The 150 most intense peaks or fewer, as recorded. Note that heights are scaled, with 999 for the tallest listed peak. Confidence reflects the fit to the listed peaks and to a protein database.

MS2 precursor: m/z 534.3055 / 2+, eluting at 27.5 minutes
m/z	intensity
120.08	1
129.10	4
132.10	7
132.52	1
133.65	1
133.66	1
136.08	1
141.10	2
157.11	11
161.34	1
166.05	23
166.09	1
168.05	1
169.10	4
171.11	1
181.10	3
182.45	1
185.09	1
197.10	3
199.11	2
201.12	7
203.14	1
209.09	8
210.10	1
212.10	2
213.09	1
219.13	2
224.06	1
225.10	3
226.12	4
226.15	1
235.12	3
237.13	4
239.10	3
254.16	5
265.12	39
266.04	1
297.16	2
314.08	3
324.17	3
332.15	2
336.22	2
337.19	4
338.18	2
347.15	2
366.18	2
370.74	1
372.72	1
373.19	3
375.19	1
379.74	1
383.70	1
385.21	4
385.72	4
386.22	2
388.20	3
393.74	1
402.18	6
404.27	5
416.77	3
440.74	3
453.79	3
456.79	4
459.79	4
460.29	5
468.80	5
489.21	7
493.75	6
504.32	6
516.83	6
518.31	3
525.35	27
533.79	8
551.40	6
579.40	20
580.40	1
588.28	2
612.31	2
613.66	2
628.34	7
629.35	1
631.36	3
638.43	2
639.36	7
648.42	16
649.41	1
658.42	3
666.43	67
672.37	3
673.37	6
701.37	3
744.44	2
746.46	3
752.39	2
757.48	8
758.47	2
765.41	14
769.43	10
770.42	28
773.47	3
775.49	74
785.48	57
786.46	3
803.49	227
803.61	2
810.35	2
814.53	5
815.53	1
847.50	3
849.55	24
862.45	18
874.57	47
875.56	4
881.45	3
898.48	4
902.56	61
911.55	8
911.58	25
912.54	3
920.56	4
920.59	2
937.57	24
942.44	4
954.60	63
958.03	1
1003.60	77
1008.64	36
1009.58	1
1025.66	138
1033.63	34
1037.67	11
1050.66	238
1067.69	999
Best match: RPLLVSHVM[+15.9949], 0.99
Formula: C47H82N14O12S | Mass error: +0.7 ppm | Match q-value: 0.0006 | Protein's organism: Homo sapiens | Neutral mass: 1066.596 Da | Order not shown by the fragments: R1-P2
Peak identities:
y1 166.05
y2-CH4SO 201.12
b2-NH3 237.13
b2 254.16
y2 265.12
int. VSH 324.17
y3-CH4SO 338.18
y3 402.18
y4 489.21
a5 551.40
b5 579.40
b5 isotope 580.40
y5 588.28
a6 638.43
b6-H2O 648.42
b6 666.43
y6 701.37
a7 775.49
b7-H2O 785.48
b7-NH3 786.46
b7 803.49
y8-CH4SO 847.50
b8 902.56

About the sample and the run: Organism(s): Homo sapiens. Experimental condition: strain: C1R.B*07:02; material: B-lymphoblastoid cells; genotype: transfected with HLA-B*07:02; treatment: uninfected; extract: HLA class I peptides immunopurified with W6/32 antibody; fraction: pool 8. Take into account that no protease digestion was applied to these peptides. Spectra from Q Exactive.